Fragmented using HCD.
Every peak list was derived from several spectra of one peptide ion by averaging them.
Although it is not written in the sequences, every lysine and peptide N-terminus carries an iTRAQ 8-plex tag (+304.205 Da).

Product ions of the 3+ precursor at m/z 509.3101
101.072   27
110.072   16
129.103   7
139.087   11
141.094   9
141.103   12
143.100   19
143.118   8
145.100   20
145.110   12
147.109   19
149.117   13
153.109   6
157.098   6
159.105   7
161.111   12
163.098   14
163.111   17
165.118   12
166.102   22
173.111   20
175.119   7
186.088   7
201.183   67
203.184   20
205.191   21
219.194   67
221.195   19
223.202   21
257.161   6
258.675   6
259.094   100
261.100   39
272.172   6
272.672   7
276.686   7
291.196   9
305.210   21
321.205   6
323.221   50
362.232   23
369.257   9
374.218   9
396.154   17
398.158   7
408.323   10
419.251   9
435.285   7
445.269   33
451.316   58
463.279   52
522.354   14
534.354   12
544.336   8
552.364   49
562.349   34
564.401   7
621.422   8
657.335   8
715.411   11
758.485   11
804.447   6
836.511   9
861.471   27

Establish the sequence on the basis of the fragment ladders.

Precursor at m/z 509.3101 and 3+, hence neutral mass 1524.908 Da.

y ions in order from the C-terminus, measured from water plus a proton (19.018):
y1 451.316: +432.298 = K(+304.21)
y2 552.364: +101.048 = T
y(n) 836.511: +284.147 = possibly F + H, or Q + R (order not shown)
Mass difference, last y ion to MH+: 689.40 = a gap, left open

b-ion series, N-terminus onward, starting at 1.007 (a proton):
b1 362.232: +361.225 = G with the terminal +304.21
b2 463.279: +101.047 = T
b3 562.349: +99.070 = V
b(n) 804.447: +242.098 = possibly N + Q (order not shown)
b(n) 861.471: +57.024 = G
What remains between the final b ion and the whole peptide (MH+, less water)? 646.43 = a gap, left open

Across the two ladders, b 562.349 to the complement of y 836.511: 128.06 = Q
Across the two ladders, b 804.447 to the complement of y 836.511: 114.03 = perhaps N, or G + G
Across the two ladders, b 861.471 to the complement of y 552.364: 113.09 = L/I

From these steps alone: GTVQ[gap 114.03]GLTK. L = Leu or Ile.

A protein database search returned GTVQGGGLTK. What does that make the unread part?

GG accounts for the 114.03 gap (calc. 114.043).
Calculated mass 1524.909 Da; observed 1524.908 Da.

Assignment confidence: very high, 99%
Ion assignments: 451.316 y1 | 463.279 b2 | 552.364 y2 | 562.349 b3 | 445.269 b2-18 | 861.471 b7 | 101.072 imm Q | 362.232 b1 | 305.210 tag ion | 534.354 a3 | 836.511 y6 | 544.336 b3-18 | 435.285 a2 | 276.686 y2(2+) | 804.447 b6